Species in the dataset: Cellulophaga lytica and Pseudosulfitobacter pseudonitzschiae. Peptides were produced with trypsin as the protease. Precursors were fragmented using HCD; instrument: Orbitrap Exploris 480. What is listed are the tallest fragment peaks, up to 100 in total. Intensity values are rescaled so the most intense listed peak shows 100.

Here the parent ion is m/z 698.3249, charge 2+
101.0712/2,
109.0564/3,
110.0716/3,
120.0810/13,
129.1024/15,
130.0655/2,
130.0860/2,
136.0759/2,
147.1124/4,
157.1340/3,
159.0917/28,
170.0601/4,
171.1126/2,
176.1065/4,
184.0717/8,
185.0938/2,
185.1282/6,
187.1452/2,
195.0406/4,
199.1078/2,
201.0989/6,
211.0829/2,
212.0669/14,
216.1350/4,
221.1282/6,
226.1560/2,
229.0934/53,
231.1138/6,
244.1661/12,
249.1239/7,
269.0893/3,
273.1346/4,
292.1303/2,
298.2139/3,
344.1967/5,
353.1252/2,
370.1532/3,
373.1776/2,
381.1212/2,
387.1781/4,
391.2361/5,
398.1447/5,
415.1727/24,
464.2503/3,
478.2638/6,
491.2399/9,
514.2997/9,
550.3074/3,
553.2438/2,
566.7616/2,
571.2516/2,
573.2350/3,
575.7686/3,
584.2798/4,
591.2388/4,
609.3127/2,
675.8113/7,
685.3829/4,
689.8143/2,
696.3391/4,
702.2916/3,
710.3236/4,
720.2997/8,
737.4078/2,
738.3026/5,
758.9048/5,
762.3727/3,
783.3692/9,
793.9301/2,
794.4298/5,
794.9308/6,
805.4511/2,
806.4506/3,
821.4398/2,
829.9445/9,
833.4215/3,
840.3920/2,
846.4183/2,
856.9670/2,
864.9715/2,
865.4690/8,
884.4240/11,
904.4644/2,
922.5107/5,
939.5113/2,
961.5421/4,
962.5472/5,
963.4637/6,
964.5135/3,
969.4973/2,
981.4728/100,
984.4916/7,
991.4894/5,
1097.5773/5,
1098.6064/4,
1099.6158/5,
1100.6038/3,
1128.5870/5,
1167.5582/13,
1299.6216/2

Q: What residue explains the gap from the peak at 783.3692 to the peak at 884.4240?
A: Spacing 101.0548 -> threonine (T), residue mass 101.0477.

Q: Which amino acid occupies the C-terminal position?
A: It is lysine (K).

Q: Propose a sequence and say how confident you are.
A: NNWPTSSMSFPK - very strong, 99%

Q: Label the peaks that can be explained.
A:
981.47,y9
229.09,b2
159.09,imm(W)
415.17,b3
129.10,y1-H2O
212.07,b2-NH3
120.08,imm(F)
1167.56,y10
244.17,y2
884.42,y8
491.24,y9++
783.37,y7
478.26,y4
963.46,y9-H2O
201.10,a2
398.14,b3-NH3
391.24,y3
696.34,y6
584.28,y10++
147.11,y1
387.18,a3
575.77,y10-NH3++
689.81,precursor-NH3++
211.08,b2-H2O
226.16,y2-H2O
609.31,y5
171.11,int. PT-CO
130.09,y1-NH3
199.11,int. PT

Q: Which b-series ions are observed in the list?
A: b2 and b3.

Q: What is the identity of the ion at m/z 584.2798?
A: That peak, m/z 584.2798, is y10++: the last 10 residues (WPTSSMSFPK), charge 2+.